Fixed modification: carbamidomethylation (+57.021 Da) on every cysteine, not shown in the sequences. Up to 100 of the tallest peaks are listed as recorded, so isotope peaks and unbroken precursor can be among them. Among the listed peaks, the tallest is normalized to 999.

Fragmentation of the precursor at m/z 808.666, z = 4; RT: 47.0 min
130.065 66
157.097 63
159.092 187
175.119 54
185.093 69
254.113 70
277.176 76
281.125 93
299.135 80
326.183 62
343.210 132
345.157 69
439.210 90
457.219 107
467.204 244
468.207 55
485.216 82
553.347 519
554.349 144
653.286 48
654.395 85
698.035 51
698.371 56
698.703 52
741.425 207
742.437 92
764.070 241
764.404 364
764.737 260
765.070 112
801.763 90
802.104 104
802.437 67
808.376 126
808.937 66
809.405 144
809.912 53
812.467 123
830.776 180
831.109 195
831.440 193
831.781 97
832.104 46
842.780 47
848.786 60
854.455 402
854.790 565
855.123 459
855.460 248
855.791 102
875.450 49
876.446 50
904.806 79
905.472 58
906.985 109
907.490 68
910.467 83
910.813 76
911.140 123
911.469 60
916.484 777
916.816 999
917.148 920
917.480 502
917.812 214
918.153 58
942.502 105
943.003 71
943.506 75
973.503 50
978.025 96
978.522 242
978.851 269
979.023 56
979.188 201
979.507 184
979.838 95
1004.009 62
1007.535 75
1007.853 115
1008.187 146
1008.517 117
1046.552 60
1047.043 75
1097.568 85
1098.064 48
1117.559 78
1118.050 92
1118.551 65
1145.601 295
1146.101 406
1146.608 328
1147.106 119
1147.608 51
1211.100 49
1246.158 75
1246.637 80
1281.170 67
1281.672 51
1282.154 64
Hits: {"GGPSWWASLPTHAAHRPQGPAAWASTPIPAR": "secure"}
Modifications: none
Explained intensity: 79%
Cleavages seen: 18 of 30
Observed mass: 3230.635 Da
Order taken from the database: G1-P3, P10-T11, H15-A22, P27-I28, P29-A30
Fragment matches:
  175.119 y1
  343.210 y3
  553.347 y5
  277.176 y5²⁺
  654.395 y6
  741.425 y7
  812.467 y8
  906.985 y17²⁺
  942.502 y18²⁺
  978.025 y19²⁺
  1046.552 y20²⁺
  698.035 y20³⁺
  1145.601 y22²⁺
  764.070 y22³⁺
  801.763 y23³⁺
  830.776 y24³⁺
  1281.170 y25²⁺
  854.455 y25³⁺
  916.484 y26³⁺
  978.522 y27³⁺
  1007.535 y28³⁺
  299.135 b4
  485.216 b5
  1117.559 b22²⁺
  326.183 y3-NH3
  281.125 b4-H2O
  467.204 b5-H2O
  653.286 b6-H2O
  457.219 a5
  157.097 int PS-CO
  185.093 int PS
  345.157 int WAS
  159.092 immonium W
  468.207 b5-H2O+i
  554.349 y5+i
  698.371 y20³⁺+i
  698.703 y20³⁺+2i
  764.404 y22³⁺+i
  764.737 y22³⁺+2i
  765.070 y22³⁺+3i
  802.104 y23³⁺+i
  802.437 y23³⁺+2i
  831.109 y24³⁺+i
  831.440 y24³⁺+2i
  831.781 y24³⁺+3i
  854.790 y25³⁺+i
  855.123 y25³⁺+2i
  855.460 y25³⁺+3i
  907.490 y17²⁺+i
  916.816 y26³⁺+i
  917.148 y26³⁺+2i
  917.480 y26³⁺+3i
  943.003 y18²⁺+i
  943.506 y18²⁺+2i
  978.851 y27³⁺+i
  979.188 y27³⁺+2i
  1146.101 y22²⁺+i
  1146.608 y22²⁺+2i
  1147.106 y22²⁺+3i
  1281.672 y25²⁺+i

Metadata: Taxonomy: Homo sapiens. How were the ions fragmented? By HCD.